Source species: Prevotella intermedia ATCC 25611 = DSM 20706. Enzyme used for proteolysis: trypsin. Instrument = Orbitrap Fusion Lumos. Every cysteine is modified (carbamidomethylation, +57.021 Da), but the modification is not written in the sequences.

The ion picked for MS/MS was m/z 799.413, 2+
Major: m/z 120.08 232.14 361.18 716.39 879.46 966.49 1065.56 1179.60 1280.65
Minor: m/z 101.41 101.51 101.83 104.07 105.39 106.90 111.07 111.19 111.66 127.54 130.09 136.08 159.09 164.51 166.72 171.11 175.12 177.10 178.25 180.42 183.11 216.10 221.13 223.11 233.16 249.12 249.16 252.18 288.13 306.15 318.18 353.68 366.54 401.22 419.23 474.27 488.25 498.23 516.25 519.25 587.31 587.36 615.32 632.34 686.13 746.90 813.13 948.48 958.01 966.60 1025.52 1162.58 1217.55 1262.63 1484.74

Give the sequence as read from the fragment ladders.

The precursor at m/z 799.413 with charge 2+ has a neutral mass of 1596.811 Da.

From the C-terminus, the y series, with water plus one proton (19.018) as its origin:
y1 175.12: +156.10 = R
y2 232.14: +57.02 = G
y3 361.18: +129.04 = E
y4 474.27: +113.09 = L/I
y5 587.36: +113.09 = L/I
y6 716.39: +129.03 = E
y7 879.46: +163.07 = Y
y8 966.49: +87.03 = S
y9 1065.56: +99.07 = V
y10 1179.60: +114.04 = N
y11 1280.65: +101.05 = T
y13 1484.74: +204.09 = possibly F + G (order not shown)
The gap from the last y ion to the whole peptide (MH+) is 113.08, which corresponds to L/I

Here is the b series, read from the N-terminus and starting from a proton (1.007):
b2 171.11: +170.10 = possibly A + V, or G + L/I (order not shown)
b3 318.18: +147.07 = F
b4 419.23: +101.05 = T
b6 632.34: +213.11 = possibly G + R, or N + V (order not shown)

Between the cleavages of b 171.11 and y 1484.74, by the precursor mass: 57.02 = G

The matched peptide reads LGFTNVSYELIEGR and has a calculated mass of 1596.815 Da. The masses do not tell L from I, so that choice is not read from the ladders.

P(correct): 99%
Ions assigned: 175.12 y1 | 232.14 y2 | 361.18 y3 | 474.27 y4 | 587.36 y5 | 716.39 y6 | 879.46 y7 | 966.49 y8 | 1065.56 y9 | 1179.60 y10 | 1280.65 y11 | 1484.74 y13 | 171.11 b2 | 318.18 b3 | 419.23 b4 | 632.34 b6 | 948.48 y8-H2O | 1162.58 y10-NH3 | 1262.63 y11-H2O | 401.22 b4-H2O | 516.25 b5-NH3 | 615.32 b6-NH3 | 216.10 int(TN) | 221.13 int(FT-CO) | 249.12 int(FT) | 288.13 int(GFT-H2O) | 306.15 int(GFT) | 120.08 imm F | 136.08 imm Y